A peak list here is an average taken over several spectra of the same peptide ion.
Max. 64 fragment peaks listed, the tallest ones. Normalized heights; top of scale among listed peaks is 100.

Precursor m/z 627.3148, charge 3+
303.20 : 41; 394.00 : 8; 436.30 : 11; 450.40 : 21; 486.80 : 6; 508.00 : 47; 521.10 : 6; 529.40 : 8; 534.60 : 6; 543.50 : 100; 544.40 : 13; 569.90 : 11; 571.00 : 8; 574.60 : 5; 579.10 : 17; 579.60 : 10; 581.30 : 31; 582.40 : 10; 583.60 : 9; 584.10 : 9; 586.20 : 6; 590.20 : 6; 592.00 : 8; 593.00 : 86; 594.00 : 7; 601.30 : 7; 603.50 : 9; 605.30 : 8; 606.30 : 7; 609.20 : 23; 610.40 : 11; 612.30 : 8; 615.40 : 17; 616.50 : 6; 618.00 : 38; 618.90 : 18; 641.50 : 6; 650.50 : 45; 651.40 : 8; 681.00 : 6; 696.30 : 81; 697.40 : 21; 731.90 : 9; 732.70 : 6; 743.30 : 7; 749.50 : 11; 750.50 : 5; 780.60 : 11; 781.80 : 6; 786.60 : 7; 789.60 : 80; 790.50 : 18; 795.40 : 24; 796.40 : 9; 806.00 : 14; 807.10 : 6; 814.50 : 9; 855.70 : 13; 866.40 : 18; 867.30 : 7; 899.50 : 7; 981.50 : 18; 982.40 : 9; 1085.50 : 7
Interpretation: GLVLHHEIDAVDYDQR 0.99
Mods: none; Cleavages seen: 12 of 15; Stretches of unproven order: G1-L2, E7-I8, Q15-R16
Fragment matches: b(10)++ = 543.50 | b(11)++ = 593.00 | y(5) = 696.30 | b(14)++ = 789.60 | b(9)++ = 508.00 | b(12)++ = 650.50 | y(2) = 303.20 | y(4) = 581.30 | y(6) = 795.40 | y(5) isotope = 697.40 | b(8)++ = 450.40 | y(8) = 981.50 | y(7) = 866.40 | y(13)++ = 806.00 | y(14)++ = 855.70 | b(14)-H2O++ = 780.60 | y(12)++ = 749.50 | y(4) isotope = 582.40 | b(13)++ = 731.90 | y(10)-H2O++ = 603.50 | y(8) isotope = 982.40 | y(6) isotope = 796.40 | y(10)++ = 612.30 | b(8) = 899.50 | b(10) = 1085.50 | y(7) isotope = 867.30 | b(12)-H2O++ = 641.50 | y(11)++ = 681.00

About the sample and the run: Sample from Schizosaccharomyces pombe. Fragmentation by CID. MS2 resolution: low (0.5 m/z tolerance).